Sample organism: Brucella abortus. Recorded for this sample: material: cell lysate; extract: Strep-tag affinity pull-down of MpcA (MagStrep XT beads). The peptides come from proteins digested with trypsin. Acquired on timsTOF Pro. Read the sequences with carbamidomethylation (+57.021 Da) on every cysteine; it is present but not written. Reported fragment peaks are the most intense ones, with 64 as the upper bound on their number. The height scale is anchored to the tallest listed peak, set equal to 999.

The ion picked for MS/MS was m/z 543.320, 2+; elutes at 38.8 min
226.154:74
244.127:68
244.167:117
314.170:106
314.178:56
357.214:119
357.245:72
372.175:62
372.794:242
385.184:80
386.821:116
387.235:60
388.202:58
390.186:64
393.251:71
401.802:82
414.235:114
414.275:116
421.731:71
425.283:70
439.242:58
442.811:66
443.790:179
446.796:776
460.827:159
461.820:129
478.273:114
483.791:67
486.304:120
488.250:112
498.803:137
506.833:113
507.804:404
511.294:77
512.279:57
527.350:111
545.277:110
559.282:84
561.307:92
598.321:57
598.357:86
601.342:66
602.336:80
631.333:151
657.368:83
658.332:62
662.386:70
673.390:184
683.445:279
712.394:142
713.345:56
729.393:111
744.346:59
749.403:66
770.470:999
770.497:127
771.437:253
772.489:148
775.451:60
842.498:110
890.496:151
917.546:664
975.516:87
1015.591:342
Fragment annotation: 226.15 [y2-H2O]; 244.13 [internal-SGV]; 244.17 [y2]; 357.21 [internal-SGVI]; 357.25 [y3]; 385.18 [b4-H2O]; 414.28 [y4]; 488.25 [internal-PFSGV]; 498.80 [y10-H2O²⁺]; 507.80 [y10²⁺]; 527.35 [y5]; 559.28 [b6]; 683.45 [y7]; 729.39 [b8]; 770.47 [y8]; 917.55 [y9]
Likeliest peptide: APFSGVIGIPK (prob. 99%)
Chemical formula: C52H84N12O13
Calculated mass: 1084.6281 Da
Explained intensity: 38%
Bond coverage: 8 of 10
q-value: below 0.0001
Protein match: Uncharacterized protein (BruAb1_1095, Q57D48)
Protein positions: 168-178
Species: Brucella abortus
Order not fixed by the main ion series: G5-V6, P10-K11